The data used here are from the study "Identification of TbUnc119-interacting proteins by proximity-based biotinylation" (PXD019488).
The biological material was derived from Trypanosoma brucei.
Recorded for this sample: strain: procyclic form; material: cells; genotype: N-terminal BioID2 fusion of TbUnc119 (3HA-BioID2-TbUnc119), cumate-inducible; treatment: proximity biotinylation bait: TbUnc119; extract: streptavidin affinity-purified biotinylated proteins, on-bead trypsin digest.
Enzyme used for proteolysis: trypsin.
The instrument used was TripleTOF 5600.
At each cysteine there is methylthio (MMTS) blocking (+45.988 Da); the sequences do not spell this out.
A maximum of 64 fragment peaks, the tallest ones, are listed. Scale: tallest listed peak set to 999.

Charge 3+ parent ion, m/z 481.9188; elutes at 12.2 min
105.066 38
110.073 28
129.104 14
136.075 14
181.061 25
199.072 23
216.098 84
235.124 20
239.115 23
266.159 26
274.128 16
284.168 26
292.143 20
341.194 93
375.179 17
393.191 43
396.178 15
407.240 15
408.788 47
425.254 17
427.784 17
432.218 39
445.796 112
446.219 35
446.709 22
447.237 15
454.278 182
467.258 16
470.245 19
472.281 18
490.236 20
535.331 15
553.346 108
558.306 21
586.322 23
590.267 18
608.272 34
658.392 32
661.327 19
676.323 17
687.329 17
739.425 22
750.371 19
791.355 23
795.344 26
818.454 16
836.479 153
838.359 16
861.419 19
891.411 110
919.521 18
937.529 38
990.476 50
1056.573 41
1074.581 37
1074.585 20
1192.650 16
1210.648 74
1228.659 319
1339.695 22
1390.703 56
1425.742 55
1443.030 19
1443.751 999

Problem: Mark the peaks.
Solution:
284.168: y2 +HK
341.194: y3 +G
454.278: y4 +L
553.346: y5 +V
739.425: y6 +W
836.479: y7 +P
937.529: y8 +T
1074.585: y9 +H
586.322: y10++ +P
1228.659: y11 +G
216.098: b2 +SQ
891.411: b8
990.476: b9 +V
129.104: y1-H2O
266.159: y2-H2O
919.521: y8-H2O
1056.573: y9-H2O
1210.648: y11-H2O
1339.695: y12-NH3
199.072: b2-NH3
590.267: b6-H2O
1443.751: precursor
239.115: int HT
292.143: int GPH
393.191: int GPHT
407.240: int VLGH
110.073: immonium H

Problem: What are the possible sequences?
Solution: SQGPHTPWVLGHK
Assignment confidence: 0.99

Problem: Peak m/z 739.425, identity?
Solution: That peak, m/z 739.425, is y6: the last 6 residues (WVLGHK), charge 1+.

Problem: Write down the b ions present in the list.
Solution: b2, b8 and b9.